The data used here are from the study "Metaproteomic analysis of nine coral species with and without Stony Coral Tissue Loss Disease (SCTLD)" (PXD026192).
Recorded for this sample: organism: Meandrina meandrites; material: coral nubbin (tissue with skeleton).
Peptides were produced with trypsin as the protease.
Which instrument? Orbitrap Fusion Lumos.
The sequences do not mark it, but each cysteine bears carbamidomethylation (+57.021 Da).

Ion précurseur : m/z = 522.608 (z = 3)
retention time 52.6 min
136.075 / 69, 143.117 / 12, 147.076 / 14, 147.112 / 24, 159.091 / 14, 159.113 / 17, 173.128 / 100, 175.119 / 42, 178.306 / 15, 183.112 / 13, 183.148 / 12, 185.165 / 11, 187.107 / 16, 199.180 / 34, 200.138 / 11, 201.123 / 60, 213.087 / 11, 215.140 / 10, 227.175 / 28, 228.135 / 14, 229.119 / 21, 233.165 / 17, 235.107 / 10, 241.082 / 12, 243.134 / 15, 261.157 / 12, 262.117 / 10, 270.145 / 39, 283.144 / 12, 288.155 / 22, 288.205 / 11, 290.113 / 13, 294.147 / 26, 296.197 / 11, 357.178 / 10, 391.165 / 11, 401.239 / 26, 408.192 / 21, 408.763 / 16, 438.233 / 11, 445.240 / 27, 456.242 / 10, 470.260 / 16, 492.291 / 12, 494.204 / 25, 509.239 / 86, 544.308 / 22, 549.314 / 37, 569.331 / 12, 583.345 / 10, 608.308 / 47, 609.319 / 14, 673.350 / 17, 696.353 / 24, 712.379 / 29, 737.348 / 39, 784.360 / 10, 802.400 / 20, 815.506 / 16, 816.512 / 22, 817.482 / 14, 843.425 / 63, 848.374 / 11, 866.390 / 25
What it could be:
  SSLLLSVEEVTNM[+15.9949]K, high, 98%
Molecular formula: C66H116N16O25S
Monoisotopic mass: 1564.8018 Da
Bond coverage: 9 of 13
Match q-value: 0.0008
Measured neutral mass: 1564.802 Da
Order not shown by the fragments: S1-L3, L5-V7
Peak identities:
136.075 / 69 unknown, 143.117 / 12 unknown, 147.076 / 14 a2, 147.112 / 24 y1, 159.091 / 14 unknown, 159.113 / 17 unknown, 173.128 / 100 unknown, 175.119 / 42 unknown, 178.306 / 15 unknown, 183.112 / 13 unknown, 183.148 / 12 unknown, 185.165 / 11 unknown, 187.107 / 16 unknown, 199.180 / 34 unknown, 200.138 / 11 unknown, 201.123 / 60 unknown, 213.087 / 11 unknown, 215.140 / 10 unknown, 227.175 / 28 unknown, 228.135 / 14 unknown, 229.119 / 21 unknown, 233.165 / 17 unknown, 235.107 / 10 unknown, 241.082 / 12 unknown, 243.134 / 15 unknown, 261.157 / 12 unknown, 262.117 / 10 unknown, 270.145 / 39 b3-H2O, 283.144 / 12 unknown, 288.155 / 22 b3, 288.205 / 11 unknown, 290.113 / 13 unknown, 294.147 / 26 y2, 296.197 / 11 unknown, 357.178 / 10 unknown, 391.165 / 11 y3-NH3, 401.239 / 26 b4, 408.192 / 21 y3, 408.763 / 16 unknown, 438.233 / 11 unknown, 445.240 / 27 y4-CH4SO, 456.242 / 10 unknown, 470.260 / 16 unknown, 492.291 / 12 unknown, 494.204 / 25 unknown, 509.239 / 86 y4, 544.308 / 22 y5-CH4SO, 549.314 / 37 unknown, 569.331 / 12 unknown, 583.345 / 10 b6-H2O, 608.308 / 47 y5, 609.319 / 14 unknown, 673.350 / 17 y6-CH4SO, 696.353 / 24 unknown, 712.379 / 29 unknown, 737.348 / 39 y6, 784.360 / 10 unknown, 802.400 / 20 unknown, 815.506 / 16 unknown, 816.512 / 22 unknown, 817.482 / 14 unknown, 843.425 / 63 unknown, 848.374 / 11 y7-H2O, 866.390 / 25 y7